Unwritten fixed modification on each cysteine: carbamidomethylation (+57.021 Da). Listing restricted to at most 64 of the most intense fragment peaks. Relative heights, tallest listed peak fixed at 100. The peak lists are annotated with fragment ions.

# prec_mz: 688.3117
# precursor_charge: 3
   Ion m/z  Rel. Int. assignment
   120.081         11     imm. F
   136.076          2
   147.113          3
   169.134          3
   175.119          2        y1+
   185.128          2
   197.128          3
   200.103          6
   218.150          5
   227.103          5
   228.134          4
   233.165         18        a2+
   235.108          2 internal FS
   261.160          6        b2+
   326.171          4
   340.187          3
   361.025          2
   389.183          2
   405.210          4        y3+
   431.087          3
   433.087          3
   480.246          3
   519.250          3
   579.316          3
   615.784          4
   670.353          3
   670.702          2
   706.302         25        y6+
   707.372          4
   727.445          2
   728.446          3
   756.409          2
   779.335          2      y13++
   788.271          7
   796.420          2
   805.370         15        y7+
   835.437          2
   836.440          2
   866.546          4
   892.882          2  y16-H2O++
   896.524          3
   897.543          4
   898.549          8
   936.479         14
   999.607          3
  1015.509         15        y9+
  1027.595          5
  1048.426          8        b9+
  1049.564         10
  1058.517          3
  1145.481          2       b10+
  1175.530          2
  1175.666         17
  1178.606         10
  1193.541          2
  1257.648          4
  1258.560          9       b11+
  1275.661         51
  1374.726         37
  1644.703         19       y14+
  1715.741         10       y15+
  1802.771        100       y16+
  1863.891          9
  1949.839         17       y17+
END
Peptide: LFSASEFEDPLVGEDTER with a sodium ion in place of a proton (+21.982 Da) (unlocalised) - 0.90
Species: Homo sapiens

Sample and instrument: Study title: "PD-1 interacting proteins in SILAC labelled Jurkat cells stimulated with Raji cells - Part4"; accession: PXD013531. Sample organism: Homo sapiens. Sample details: strain: Jurkat T cells with heavy-labelled Raji B cells; material: PD-1-OST affinity-purified complexes from cell lysate; extract: Strep-Tactin affinity purification. Digestion protease: trypsin. The peptides were measured on Orbitrap Fusion Lumos. Peaks come from MaxQuant's processed lists, in which most multiply charged fragments are given as 1+.